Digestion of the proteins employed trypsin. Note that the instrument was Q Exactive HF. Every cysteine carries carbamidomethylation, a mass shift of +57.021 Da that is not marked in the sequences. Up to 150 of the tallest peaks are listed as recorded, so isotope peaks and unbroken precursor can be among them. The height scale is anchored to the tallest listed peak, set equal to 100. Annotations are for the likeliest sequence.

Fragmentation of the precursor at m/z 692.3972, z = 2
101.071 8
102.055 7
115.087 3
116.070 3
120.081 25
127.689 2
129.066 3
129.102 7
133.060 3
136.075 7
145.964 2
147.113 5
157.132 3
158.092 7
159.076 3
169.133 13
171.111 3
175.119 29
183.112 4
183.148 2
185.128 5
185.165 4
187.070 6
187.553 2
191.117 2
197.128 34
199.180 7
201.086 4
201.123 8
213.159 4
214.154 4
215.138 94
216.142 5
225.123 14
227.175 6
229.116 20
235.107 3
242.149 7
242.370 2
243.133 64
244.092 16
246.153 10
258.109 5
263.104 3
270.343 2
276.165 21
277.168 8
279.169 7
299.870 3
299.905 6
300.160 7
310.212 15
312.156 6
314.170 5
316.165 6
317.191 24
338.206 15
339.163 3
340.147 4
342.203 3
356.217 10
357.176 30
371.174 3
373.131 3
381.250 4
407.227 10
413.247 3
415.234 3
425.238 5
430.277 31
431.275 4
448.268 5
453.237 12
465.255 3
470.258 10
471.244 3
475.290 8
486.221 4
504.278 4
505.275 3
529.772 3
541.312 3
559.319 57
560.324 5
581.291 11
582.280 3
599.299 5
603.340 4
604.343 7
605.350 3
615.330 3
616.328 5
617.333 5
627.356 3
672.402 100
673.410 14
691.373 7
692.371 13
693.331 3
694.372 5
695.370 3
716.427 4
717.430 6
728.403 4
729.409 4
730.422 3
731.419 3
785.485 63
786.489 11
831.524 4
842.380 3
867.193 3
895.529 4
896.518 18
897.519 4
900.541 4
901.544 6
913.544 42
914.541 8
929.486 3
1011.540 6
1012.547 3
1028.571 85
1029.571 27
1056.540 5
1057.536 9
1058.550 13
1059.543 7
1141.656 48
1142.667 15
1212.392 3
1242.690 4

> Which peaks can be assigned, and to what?
* 175.12 = y1+ +R
* 246.15 = y2+ +A
* 317.19 = y3+ +A
* 430.28 = y4+ +L
* 559.32 = y5+ +E
* 672.40 = y6+ +L
* 785.49 = y7+ +L
* 913.54 = y8+ +Q
* 1028.57 = y9+ +D
* 1141.66 = y10+ +L
* 243.13 = b2+ +EL
* 356.22 = b3+ +L
* 471.24 = b4+ +D
* 599.30 = b5+ +Q
* 158.09 = y1-NH3+
* 413.25 = y4-NH3+
* 541.31 = y5-H2O+
* 895.53 = y8-H2O+
* 896.52 = y8-NH3+
* 448.27 = y8-H2O++
* 1011.54 = y9-NH3+
* 225.12 = b2-H2O+
* 338.21 = b3-H2O+
* 453.24 = b4-H2O+
* 581.29 = b5-H2O+
* 582.28 = b5-NH3+
* 694.37 = b6-H2O+
* 102.06 = a1+
* 215.14 = a2+
* 157.13 = internal LA-CO
* 185.13 = internal LA
* 199.18 = internal LL-CO
* 201.12 = internal LD-CO
* 214.15 = internal QL-CO
* 227.18 = internal LL
* 229.12 = internal LD
* 242.15 = internal QL
* 244.09 = internal DQ
* 314.17 = internal ELA
* 342.20 = internal LLD
* 357.18 = internal LDQ
* 470.26 = internal LLDQ
* 101.07 = imm. Q
* 216.14 = a2+ isotope
* 560.32 = y5+ isotope
* 673.41 = y6+ isotope
* 695.37 = b6-H2O+ isotope
* 786.49 = y7+ isotope
* 897.52 = y8-NH3+ isotope
* 914.54 = y8+ isotope
* 1012.55 = y9-NH3+ isotope
* 1029.57 = y9+ isotope
* 1142.67 = y10+ isotope

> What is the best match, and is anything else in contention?
ELLDQLLELAAR 99%

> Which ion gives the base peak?
You are looking at y6+ at m/z 672.402, which corresponds to the last 6 residues (LELAAR), charge 1+.

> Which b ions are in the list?
b2, b3, b4 and b5.